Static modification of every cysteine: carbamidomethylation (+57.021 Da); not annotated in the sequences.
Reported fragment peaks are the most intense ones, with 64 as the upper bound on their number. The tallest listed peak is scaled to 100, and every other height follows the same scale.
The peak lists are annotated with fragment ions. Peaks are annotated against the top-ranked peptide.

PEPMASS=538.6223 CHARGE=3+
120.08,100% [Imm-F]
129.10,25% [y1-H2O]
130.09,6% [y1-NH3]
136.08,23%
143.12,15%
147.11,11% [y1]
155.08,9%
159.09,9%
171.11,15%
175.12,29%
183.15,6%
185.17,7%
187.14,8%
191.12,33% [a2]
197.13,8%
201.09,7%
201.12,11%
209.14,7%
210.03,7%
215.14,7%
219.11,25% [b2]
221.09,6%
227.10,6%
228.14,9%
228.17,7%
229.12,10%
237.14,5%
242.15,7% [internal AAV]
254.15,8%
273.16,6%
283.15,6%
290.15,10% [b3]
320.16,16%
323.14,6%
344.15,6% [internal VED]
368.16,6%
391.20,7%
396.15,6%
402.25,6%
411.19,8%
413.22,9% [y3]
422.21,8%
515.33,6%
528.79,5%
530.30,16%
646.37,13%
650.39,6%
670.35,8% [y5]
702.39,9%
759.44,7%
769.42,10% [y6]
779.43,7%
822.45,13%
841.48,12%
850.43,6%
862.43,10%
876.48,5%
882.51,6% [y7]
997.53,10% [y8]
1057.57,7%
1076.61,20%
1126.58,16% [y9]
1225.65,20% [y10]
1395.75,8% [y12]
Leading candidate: FAAVVEDIVEKHEK
Chance of being right: 0.99
Next best: none
Modifications: none
Formula: C73H116N18O23
Calculated monoisotopic mass: 1612.8461 Da
Protein: Protein translocase subunit SecA (secA, A0ABY3Z7G9)
Residues the ladder does not order: F1-A2, E10-K11, H12-E13

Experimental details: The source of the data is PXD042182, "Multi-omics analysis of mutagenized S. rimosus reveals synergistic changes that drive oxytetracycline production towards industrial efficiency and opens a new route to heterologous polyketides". Material from Streptomyces rimosus subsp. rimosus was analysed. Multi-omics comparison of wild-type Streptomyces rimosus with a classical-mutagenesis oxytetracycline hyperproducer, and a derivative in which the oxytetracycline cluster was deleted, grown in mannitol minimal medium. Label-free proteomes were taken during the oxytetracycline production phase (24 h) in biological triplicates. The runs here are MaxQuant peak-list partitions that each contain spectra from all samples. Recorded for this sample: material: cells. For digestion, trypsin was used. Instrument used: Q Exactive HF. Processing: isotope clusters collapsed and converted to charge 1; other peaks left as measured.